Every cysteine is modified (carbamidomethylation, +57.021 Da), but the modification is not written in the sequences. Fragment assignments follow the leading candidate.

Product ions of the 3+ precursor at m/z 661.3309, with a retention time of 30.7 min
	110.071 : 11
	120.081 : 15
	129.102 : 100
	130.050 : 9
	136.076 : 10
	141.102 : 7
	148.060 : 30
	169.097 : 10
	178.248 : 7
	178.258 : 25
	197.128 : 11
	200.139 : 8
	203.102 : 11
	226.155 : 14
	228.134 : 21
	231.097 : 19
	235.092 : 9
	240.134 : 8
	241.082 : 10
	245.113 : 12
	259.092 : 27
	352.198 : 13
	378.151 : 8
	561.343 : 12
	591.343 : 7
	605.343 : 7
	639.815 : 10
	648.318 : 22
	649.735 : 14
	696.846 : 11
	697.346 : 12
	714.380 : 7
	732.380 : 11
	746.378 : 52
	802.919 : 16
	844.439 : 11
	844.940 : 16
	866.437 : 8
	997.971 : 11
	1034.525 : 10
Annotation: y1+ +E 148.060; y3+ +TE 378.151; b3+ +TLH 352.198; b11++ 648.318; b12++ +P 696.846; b13++ +V 746.378; b14++ +I 802.919; y1-H2O+ 130.050; y2-H2O+ 259.092; b2-H2O+ 197.128; b15-H2O++ 844.439; int. AP-CO 141.102; int. AP 169.097; int. TE-CO 203.102; int. TE 231.097; imm H 110.071; imm F 120.081; b12++ isotope 697.346; b15-H2O++ isotope 844.940
Best candidate: TLHFDHAVRM[+15.9949]APVITEE
Match probability: 0.90
Also possible: none close
Modifications: oxidation on M10
Chemical formula: C87H136N24O27S
Precursor error: -0.9 ppm
Bond coverage: 6 of 16
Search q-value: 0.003

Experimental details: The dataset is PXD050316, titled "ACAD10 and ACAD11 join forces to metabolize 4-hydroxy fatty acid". Sample species: Homo sapiens. Sample details: material: cell lysate affinity pull-down; extract: anti-HA pull-down. Digested with Glu-C. Fragmentation by HCD; spectra measured on Orbitrap Fusion Lumos.